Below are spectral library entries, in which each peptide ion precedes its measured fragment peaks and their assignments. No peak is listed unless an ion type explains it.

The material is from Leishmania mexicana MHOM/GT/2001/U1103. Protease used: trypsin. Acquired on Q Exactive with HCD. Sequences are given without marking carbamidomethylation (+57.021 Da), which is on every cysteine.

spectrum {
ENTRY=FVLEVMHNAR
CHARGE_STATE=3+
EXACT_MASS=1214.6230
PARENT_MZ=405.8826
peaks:
219.15=97 <a2+>
246.16=16 <y2+>
249.13=42 <y4++>
314.65=15 <y5++>
342.20=16 <int VLE>
343.17=13 <y3-NH3+>
360.20=53 <y3+>
368.17=11 <int VMH>
480.23=15 <y4-NH3+>
497.26=99 <y4+>
628.30=100 <y5+>
710.34=10 <y6-NH3+>
727.37=69 <y6+>
856.41=48 <y7+>
}
Confidence in the match: firm, 99%

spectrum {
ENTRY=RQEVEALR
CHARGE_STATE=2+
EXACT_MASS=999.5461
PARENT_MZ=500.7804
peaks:
271.18=26 <y2-NH3+>
342.21=7 <y3-NH3+>
359.24=42 <y3+>
386.21=15 <a3+>
414.21=35 <b3+>
488.28=9 <y4+>
492.27=41 <parent-NH3++>
496.26=8 <b4-NH3+>
587.35=28 <y5+>
614.32=25 <a5+>
625.30=45 <b5-NH3+>
642.32=88 <b5+>
685.36=44 <a6+>
696.34=35 <b6-NH3+>
713.36=100 <b6+>
716.39=45 <y6+>
798.45=58 <a7+>
826.44=39 <b7+>
844.45=51 <y7+>
}
Confidence in the match: firm, 99%

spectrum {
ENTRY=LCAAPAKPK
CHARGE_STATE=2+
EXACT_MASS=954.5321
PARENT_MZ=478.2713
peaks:
226.15=15 <y2-H2O+>
240.13=27 <int AAP>
244.16=43 <y2+>
246.13=20 <a2+>
274.12=36 <b2+>
297.19=100 <int PAK>
303.11=29 <int CAA>
311.17=8 <int AAPA>
345.16=21 <b3+>
368.23=11 <int APAK>
372.26=20 <y3+>
540.35=55 <y5+>
611.39=27 <y6+>
682.42=38 <y7+>
842.46=16 <y8+>
}
Confidence in the match: good, 90%